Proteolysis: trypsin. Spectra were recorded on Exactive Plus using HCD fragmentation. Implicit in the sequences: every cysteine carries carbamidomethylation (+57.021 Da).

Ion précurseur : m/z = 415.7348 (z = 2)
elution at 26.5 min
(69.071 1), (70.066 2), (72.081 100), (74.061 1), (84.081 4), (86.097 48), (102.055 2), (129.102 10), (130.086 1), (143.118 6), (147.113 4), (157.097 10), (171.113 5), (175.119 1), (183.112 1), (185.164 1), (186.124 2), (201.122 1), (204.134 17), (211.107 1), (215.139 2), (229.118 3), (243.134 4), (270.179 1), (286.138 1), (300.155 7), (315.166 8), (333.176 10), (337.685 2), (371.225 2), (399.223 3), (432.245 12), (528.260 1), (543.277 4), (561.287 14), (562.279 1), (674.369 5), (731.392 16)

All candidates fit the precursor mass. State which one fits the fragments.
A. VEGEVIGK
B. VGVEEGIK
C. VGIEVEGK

C, i.e. VGIEVEGK.

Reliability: 99%
Peak assignments:
147.113 → y1
204.134 → y2
333.176 → y3
432.245 → y4
561.287 → y5
674.369 → y6
337.685 → y6^2
731.392 → y7
157.097 → b2
270.179 → b3
399.223 → b4
130.086 → y1-NH3
186.124 → y2-H2O
315.166 → y3-H2O
543.277 → y5-H2O
129.102 → a2
143.118 → internal GI-CO
171.113 → internal GI
201.122 → internal EV-CO
211.107 → internal EV-H2O
215.139 → internal IE-CO
229.118 → internal EV
243.134 → internal IE
286.138 → internal VEG
300.155 → internal GIE
72.081 → immonium V
84.081 → immonium K-NH3
86.097 → immonium L/I
102.055 → immonium E